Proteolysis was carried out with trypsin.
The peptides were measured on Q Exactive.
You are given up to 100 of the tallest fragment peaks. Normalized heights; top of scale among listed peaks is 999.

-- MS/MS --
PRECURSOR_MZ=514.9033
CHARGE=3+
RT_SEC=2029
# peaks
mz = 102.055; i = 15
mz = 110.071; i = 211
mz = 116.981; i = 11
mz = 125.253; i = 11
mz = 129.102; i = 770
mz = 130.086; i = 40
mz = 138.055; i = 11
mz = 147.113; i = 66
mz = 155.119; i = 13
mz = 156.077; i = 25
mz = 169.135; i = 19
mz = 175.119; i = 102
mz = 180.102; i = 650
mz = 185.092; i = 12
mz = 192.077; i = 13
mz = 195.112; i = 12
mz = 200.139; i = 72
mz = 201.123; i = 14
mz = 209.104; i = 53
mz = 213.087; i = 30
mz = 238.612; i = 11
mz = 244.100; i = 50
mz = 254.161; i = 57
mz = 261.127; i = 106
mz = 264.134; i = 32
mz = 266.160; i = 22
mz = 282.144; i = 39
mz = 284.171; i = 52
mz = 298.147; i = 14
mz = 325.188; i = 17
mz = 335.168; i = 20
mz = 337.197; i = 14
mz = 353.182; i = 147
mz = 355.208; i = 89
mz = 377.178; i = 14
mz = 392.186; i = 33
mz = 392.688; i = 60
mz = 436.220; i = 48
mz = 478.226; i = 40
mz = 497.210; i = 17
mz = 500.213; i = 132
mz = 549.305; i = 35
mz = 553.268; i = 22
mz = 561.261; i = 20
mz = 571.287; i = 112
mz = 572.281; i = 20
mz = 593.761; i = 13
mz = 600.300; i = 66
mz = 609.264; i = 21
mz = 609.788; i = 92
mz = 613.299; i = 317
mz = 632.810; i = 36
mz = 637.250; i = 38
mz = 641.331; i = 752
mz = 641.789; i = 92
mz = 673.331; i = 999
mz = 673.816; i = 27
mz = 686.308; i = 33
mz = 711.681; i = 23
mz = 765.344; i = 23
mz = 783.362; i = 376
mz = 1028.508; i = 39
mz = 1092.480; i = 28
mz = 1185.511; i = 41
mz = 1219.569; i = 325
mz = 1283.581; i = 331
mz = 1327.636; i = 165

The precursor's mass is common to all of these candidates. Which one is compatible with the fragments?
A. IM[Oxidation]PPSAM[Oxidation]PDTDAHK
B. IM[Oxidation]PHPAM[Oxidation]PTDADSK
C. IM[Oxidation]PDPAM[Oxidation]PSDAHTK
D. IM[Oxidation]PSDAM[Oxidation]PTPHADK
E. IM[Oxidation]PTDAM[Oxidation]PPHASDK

IM[Oxidation]PPSAM[Oxidation]PDTDAHK, candidate A. How many b and y ions match? 11 for A, 4 for B, 5 for C, 4 for D and 4 for E.

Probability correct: 0.99
Labelled peaks: 110.071 (Imm-H); 129.102 (y1-H2O); 130.086 (y1-NH3); 147.113 (y1); 261.127 (b2); 264.134 (internal PPS-H2O); 266.160 (y2-H2O); 282.144 (internal PPS); 284.171 (y2); 337.197 (y3-H2O); 353.182 (internal PPSA); 355.208 (y3); 392.186 (y7 2+); 500.213 (internal PPSAM[Oxidation]); 549.305 (b6-CH4SO); 553.268 (y5-H2O); 571.287 (y5); 609.788 (y12-CH4SO 2+); 613.299 (b6); 641.789 (y12 2+); 686.308 (y6); 765.344 (y7-H2O); 783.362 (y7); 1185.511 (y11)